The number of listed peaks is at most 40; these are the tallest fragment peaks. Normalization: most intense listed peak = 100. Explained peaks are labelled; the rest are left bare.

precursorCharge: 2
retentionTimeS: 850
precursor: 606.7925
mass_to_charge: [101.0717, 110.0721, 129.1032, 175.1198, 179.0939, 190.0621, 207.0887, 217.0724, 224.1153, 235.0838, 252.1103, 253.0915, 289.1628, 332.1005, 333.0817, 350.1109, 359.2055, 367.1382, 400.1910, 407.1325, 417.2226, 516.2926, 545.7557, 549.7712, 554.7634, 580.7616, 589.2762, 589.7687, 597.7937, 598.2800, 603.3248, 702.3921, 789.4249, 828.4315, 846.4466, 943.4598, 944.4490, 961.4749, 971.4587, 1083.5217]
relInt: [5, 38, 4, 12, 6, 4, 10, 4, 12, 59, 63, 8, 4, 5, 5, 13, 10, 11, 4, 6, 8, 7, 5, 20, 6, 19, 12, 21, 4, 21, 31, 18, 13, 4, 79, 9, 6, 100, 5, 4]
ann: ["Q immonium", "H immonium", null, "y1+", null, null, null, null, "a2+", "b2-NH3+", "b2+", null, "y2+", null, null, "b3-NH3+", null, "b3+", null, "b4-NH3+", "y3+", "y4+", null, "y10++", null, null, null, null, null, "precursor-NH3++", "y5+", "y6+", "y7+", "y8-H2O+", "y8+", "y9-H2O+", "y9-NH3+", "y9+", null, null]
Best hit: NHDGSVSVQNR
Probability correct: 0.90
PTMs: none
Monoisotopic mass: 1211.5643 Da
Explained intensity: 80%
Residues whose order the peaks leave open: none

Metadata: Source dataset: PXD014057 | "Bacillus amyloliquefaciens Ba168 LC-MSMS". Species: Bacillus amyloliquefaciens. Sample conditions: strain: Ba168 (CGMCC 6462); material: culture supernatant proteins; medium: inorganic nitrogen medium (glucose, ammonium sulfate); time: 72 h; extract: ammonium sulfate precipitate, tryptic digest. Digested with trypsin. Data acquired on Q Exactive.